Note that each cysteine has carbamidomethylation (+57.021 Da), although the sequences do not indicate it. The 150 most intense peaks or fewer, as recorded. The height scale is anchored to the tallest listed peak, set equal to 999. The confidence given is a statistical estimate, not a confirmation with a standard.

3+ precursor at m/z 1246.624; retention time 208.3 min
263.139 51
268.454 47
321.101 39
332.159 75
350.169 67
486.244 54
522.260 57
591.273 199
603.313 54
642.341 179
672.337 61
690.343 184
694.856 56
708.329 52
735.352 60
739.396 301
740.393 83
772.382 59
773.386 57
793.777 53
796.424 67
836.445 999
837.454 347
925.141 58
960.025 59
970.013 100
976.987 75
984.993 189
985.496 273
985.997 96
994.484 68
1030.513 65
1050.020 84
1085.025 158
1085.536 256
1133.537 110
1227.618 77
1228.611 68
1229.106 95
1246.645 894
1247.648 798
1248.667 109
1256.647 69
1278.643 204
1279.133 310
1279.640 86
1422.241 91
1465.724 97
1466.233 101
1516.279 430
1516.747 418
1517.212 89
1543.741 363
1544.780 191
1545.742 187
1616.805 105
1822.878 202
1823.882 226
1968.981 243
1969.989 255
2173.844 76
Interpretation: YVSATSVTSTSVTTAIAEPVSAAPCLHEAPPPPVDSK
P(correct): 0.90
Runners-up: none
Modified residues: only the fixed ones | Chemical formula: C163H261N41O57S | Calculated monoisotopic mass: 3736.8506 Da | Bond coverage: 10 of 36 | Organism: Homo sapiens
Interpreted peaks: y6 (642.341) | y7 (739.396) | y8 (836.445) | y14 (1543.741) | y14 2+ (772.382) | y19 (1968.981) | y19 2+ (984.993) | y21 2+ (1085.025) | y24 2+ (1227.618) | b2 (263.139) | b3 (350.169) | b5 (522.260) | b3-H2O (332.159) | b6-H2O (591.273) | b7-H2O (690.343) | internal PPPPVD (603.313) | y8 M+1 (837.454) | y19 2+ M+1 (985.496) | y19 2+ M+2 (985.997) | y21 2+ M+1 (1085.536) | y19 M+1 (1969.989)

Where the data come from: Organism of origin: Homo sapiens. Conditions of this sample: strain: K562; treatment: none (nuclear proteome); extract: nuclear extract, FASP digest; method: label-free, SAX fractionation; fraction: SAX pH 8. Enzyme: trypsin. Ions fragmented via HCD.